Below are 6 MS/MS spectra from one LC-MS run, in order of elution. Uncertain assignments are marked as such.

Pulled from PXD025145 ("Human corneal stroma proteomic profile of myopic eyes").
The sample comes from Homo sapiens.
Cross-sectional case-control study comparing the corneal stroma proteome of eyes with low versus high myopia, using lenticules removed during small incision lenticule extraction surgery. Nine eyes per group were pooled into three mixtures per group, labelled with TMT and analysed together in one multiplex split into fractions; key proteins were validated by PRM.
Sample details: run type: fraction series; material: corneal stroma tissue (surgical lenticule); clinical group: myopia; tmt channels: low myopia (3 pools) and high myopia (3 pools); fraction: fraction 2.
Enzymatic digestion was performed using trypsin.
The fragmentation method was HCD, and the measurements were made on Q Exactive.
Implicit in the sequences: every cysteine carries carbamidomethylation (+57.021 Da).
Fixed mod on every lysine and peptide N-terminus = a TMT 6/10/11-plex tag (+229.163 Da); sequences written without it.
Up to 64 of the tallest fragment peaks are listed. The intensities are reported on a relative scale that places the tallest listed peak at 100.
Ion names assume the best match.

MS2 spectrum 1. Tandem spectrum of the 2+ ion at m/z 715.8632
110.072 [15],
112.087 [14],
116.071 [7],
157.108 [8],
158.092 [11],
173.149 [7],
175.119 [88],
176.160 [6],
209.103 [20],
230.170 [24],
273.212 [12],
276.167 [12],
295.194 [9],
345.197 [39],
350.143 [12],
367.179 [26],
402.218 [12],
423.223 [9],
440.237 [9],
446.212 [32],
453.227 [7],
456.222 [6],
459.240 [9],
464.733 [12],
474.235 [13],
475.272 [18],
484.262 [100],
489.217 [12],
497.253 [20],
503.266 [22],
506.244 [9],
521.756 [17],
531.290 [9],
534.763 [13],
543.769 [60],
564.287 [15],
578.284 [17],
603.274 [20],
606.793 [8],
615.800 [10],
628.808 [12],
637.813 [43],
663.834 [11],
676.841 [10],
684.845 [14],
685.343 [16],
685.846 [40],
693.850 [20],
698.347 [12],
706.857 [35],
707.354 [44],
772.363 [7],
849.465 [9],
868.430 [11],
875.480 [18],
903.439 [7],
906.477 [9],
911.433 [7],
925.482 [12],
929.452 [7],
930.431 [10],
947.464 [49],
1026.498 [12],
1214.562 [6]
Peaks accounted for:
y1 175.119
y2 276.167
y4 484.262
y8^2+ 464.733
y10^2+ 543.769
b1 345.197
b2 402.218
b3 503.266
b7 947.464
b9^2+ 578.284
b10^2+ 628.808
y1-H2O 157.108
y1-NH3 158.092
y8-NH3 911.433
y8-NH3^2+ 456.222
y10-H2O^2+ 534.763
b7-H2O 929.452
a3 475.272
precursor-H2O^2+ 706.857
precursor-NH3^2+ 707.354
internal AH 209.103
imm. H 110.072
imm. R-NH3 112.087
whole tag 230.170
ID: DGTPPIDAHTR, carrying a sodium ion in place of a proton (+21.982 Da) at an undetermined site, 0.90

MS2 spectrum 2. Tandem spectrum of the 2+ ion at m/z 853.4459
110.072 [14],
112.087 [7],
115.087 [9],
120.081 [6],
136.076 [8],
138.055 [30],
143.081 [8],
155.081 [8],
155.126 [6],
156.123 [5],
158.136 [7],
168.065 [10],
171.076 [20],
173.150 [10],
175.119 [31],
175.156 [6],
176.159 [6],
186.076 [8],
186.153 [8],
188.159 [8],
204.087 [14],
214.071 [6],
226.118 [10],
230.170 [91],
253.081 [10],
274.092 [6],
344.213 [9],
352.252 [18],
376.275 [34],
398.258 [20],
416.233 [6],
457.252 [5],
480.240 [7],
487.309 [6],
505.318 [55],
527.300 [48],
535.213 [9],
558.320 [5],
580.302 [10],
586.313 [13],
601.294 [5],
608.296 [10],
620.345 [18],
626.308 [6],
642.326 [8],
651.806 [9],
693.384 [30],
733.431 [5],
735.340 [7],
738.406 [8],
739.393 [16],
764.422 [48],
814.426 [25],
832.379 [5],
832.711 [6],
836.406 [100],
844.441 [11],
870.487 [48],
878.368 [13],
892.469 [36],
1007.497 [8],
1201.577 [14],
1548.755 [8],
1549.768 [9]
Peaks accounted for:
y1 376.275
y2 505.318
y3 620.345
y4 733.431
y5 870.487
y6 1007.497
b1 344.213
b3 586.313
b5 836.406
b8 1201.577
b8^2+ 601.294
y2-H2O 487.309
a3 558.320
precursor-H2O^2+ 844.441
imm. H 110.072
whole tag 230.170
ID: NNQIDHIDEK + a sodium ion in place of a proton (+21.982 Da) (site open), 0.90

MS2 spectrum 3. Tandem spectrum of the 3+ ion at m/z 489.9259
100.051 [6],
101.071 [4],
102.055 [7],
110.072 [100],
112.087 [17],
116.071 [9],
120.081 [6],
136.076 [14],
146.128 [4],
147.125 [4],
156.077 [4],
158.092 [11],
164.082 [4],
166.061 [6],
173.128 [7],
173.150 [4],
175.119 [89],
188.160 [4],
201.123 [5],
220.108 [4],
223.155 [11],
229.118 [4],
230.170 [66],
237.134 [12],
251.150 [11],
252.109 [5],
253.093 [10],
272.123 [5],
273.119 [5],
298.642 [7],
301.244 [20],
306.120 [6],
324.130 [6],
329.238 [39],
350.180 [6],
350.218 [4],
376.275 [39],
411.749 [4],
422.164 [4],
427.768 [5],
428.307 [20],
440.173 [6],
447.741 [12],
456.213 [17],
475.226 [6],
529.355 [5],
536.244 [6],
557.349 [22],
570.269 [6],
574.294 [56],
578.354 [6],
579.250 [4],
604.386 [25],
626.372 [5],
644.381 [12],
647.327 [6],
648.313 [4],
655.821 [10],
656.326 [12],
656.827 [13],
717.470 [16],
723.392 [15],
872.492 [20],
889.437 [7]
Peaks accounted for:
y1 175.119
y4 475.226
y5 574.294
y8^2+ 456.213
y10^2+ 570.269
b1 329.238
b2 428.307
b3 557.349
b4 644.381
y1-NH3 158.092
y2-NH3 273.119
b4-H2O 626.372
a1 301.244
a3 529.355
internal D[+21.9819]VGQ 422.164
imm. Q 101.071
imm. E 102.055
imm. R-NH3 112.087
whole tag 230.170
ID: VVESLDVGQDR with a sodium ion in place of a proton (+21.982 Da) (unlocalised), 0.90

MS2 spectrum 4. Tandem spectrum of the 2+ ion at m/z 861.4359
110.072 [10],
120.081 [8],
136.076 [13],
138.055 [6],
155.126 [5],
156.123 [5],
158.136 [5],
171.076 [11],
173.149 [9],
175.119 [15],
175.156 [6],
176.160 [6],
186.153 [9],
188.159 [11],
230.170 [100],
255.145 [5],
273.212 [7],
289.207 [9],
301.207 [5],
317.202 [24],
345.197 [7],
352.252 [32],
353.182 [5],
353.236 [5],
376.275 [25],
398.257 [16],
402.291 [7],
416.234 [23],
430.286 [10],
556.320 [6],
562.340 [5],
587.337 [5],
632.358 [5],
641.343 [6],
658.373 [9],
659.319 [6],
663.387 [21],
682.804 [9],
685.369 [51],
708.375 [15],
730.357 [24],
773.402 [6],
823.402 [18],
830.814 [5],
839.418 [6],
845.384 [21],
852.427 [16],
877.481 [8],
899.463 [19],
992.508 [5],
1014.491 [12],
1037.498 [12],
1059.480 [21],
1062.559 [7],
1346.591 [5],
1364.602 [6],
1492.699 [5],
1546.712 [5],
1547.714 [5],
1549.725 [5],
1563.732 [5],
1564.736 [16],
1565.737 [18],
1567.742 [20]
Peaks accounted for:
y1 376.275
y3 562.340
y4 663.387
y6 899.463
y7 1014.491
b1 317.202
b2 430.286
b4 708.375
b5 823.402
b7 1059.480
b10 1346.591
a1 289.207
a2 402.291
precursor-H2O^2+ 852.427
imm. Y 136.076
whole tag 230.170
ID: SLYDDVDTGEK with a sodium ion in place of a proton (+21.982 Da) (unlocalised), 0.90

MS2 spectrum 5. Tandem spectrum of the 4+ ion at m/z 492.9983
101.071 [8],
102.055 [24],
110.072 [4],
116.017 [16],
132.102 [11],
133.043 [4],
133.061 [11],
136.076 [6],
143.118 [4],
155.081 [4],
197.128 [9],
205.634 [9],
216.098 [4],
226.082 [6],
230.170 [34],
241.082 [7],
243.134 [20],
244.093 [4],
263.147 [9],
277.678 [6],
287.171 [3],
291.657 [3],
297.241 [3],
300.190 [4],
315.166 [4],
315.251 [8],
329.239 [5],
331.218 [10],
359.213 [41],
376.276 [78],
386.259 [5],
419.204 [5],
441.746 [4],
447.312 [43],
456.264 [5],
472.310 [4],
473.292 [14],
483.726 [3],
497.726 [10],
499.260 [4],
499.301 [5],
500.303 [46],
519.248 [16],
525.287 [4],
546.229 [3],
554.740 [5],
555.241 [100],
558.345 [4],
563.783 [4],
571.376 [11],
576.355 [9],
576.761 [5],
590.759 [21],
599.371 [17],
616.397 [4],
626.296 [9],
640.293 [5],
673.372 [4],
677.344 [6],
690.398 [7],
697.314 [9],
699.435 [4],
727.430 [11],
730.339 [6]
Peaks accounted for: nothing assigned
ID: unknown

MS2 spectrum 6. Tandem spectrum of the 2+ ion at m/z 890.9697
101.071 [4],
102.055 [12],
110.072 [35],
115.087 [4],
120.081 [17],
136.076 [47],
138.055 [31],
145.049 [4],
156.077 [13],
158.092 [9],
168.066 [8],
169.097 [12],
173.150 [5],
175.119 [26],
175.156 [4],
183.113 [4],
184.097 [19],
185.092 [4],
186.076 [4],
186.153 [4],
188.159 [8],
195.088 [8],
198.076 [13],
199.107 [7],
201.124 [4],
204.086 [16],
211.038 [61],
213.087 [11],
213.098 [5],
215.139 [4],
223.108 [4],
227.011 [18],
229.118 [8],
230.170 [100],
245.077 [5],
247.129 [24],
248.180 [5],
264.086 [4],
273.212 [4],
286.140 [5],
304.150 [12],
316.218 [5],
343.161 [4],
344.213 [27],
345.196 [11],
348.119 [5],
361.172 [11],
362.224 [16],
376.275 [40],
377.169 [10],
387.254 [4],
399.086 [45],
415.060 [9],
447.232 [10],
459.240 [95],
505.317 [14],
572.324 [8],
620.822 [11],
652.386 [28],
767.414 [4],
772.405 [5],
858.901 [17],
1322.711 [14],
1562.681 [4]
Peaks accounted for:
y1 376.275
y2 505.317
y3 652.386
y4 767.414
y9 1322.711
b1 344.213
b2 459.240
b3 572.324
b5 772.405
a1 316.218
imm. E 102.055
imm. F 120.081
whole tag 230.170
ID: NN[+0.9840]LEALEDFEK, 0.95
Chemical formula: C73[13C]8H127N15[15N]2O27
Monoisotopic mass: 1779.9296 Da
Error: -2.7 ppm
Matched intensity: 37%